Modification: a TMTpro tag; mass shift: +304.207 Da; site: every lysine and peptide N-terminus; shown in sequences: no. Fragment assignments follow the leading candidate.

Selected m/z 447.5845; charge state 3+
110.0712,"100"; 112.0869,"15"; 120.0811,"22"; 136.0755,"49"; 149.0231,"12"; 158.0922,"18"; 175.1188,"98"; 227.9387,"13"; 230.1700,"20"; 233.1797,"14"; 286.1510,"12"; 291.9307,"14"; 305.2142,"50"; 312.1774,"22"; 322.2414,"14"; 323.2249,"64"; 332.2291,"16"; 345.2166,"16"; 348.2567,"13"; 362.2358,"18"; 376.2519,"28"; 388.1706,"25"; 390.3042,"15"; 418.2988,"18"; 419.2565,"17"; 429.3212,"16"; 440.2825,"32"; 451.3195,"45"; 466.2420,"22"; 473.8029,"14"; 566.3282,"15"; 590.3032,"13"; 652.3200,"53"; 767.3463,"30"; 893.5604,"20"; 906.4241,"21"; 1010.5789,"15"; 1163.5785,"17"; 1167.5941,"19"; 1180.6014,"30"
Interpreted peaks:
175.1188 y1 +R
466.2420 y3 +YQ
652.3200 y4 +W
767.3463 y5 +D
418.2988 b1 +I
345.2166 b3²⁺ +RD
158.0922 y1-NH3
286.1510 y2-NH3
906.4241 y6-NH3
390.3042 a1
112.0869 imm. R-NH3
136.0755 imm. Y
305.2142 tag ion
Possible identities:
1) IRDWYQR (99%)
Modified residues: only the fixed ones
Formula: C55[13C]7H94N16[15N]2O15
Theoretical neutral mass: 1339.7322 Da
Backbone bonds with an ion: 5 of 6
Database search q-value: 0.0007
Order not shown by the fragments: Y5-Q6

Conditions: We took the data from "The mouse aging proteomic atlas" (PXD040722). Organism: Mus musculus. The sample: strain: C57BL/6J; genotype: wild type; mixed in run: ages 6, 15, 24 and 30 months. The digest was prepared with trypsin. The experiment used Orbitrap Fusion Lumos as its mass spectrometer.